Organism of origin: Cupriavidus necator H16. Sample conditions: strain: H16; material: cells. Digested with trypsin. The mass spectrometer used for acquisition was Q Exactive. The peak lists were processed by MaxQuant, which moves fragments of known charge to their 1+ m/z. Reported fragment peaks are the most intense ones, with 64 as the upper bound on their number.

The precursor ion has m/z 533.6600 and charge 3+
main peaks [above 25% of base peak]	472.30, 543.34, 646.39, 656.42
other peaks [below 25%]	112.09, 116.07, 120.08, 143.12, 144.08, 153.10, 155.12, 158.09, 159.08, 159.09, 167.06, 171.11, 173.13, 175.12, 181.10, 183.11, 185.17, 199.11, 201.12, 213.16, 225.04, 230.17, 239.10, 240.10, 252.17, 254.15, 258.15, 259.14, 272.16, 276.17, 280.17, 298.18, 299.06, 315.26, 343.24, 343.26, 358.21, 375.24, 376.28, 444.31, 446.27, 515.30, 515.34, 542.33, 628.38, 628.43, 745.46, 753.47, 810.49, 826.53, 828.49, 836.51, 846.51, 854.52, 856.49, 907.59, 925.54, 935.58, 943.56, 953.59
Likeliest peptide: [+229.1629]-IEALPTVLSAVTR
Conf.: 99%
Monoisotopic mass: 1597.9606 Da | Cleavages seen: 11 of 12 | Source protein: Homoserine dehydrogenase (thrA, Q0K9F8) | Residues: 417-429 | Protein's organism: Cupriavidus necator | Measured neutral mass: 1597.958 Da
Labelled peaks:
ion	m/z
y1+	175.12
y2+	276.17
y3+	375.24
y4+	446.27
y6+	646.39
y7+	745.46
y8+	846.51
y9+	943.56
b1+	343.26
b2+	472.30
b3+	543.34
b4+	656.42
b5+	753.47
b6+	854.52
b7+	953.59
y1-NH3+	158.09
y2-NH3+	259.14
y3-NH3+	358.21
y5-H2O+	515.30
y6-H2O+	628.38
y8-H2O+	828.49
y9-H2O+	925.54
b6-H2O+	836.51
b7-H2O+	935.58
a1+	315.26
a2+	444.31
a3+	515.34
a4+	628.43
a6+	826.53
internal AV-CO	143.12
internal SA	159.08
internal AV	171.11
internal TV-CO	173.13
internal PT-H2O	181.10
internal TV-H2O	183.11
internal VL-CO	185.17
internal PT	199.11
internal TV	201.12
internal VL	213.16
internal LSA-H2O	254.15
internal SAV	258.15
internal LSA	272.16
internal PTV-H2O	280.17
internal PTV	298.18
imm(R-NH3)	112.09
cleaved tag	230.17